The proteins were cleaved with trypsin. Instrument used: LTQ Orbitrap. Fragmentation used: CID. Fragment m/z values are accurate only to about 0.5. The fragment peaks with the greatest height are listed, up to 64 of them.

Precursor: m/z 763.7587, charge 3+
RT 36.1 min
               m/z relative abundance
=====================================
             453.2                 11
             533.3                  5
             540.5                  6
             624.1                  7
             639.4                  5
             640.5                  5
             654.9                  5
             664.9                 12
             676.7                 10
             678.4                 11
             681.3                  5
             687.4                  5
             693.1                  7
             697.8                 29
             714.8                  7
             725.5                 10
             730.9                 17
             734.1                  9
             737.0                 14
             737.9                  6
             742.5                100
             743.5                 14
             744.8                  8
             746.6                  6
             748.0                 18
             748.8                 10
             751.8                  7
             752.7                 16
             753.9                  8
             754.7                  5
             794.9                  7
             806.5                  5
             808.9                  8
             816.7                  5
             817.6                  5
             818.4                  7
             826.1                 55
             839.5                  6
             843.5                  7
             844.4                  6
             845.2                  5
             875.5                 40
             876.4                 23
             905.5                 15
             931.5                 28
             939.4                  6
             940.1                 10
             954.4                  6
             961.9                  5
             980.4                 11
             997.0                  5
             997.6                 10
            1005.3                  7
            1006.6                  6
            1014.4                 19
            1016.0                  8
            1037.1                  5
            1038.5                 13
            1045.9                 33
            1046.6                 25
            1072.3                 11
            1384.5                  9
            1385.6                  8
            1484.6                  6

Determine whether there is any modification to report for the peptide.
Yes. The peptide carries the following: oxidation on M9.

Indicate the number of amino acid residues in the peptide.
21 residues in total.

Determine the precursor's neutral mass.
2288.254 Da. Working: subtract the proton mass 1.00728 from the m/z, then multiply by 3.

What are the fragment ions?
678.4 y6, 905.5 y8, 453.2 y8^2+, 624.1 y11^2+, 826.1 y15^2+, 875.5 y16^2+, 939.4 y17^2+, 664.9 y18^3+, 1045.9 y19^2+, 697.8 y19^3+, 730.9 y20^3+, 540.5 b5, 639.4 b6, 752.7 b7, 839.5 b8, 1384.5 b13, 693.1 b13^2+, 742.5 b14^2+, 980.4 b18^2+, 1072.3 b20^2+, 1037.1 y19-18^2+, 1006.6 b19-18^2+, 1385.6 b13 M+1

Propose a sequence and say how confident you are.
VVVNKVLSM[Oxidation]GPEDVKAFEALK (secure, 99%)

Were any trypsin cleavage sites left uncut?
It contains 2, located after K5 and K15.

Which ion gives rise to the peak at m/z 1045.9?
That's y19^2+ at m/z 1045.9, in other words the last 19 residues (VNKVLSMGPEDVKAFEALK), charge 2+.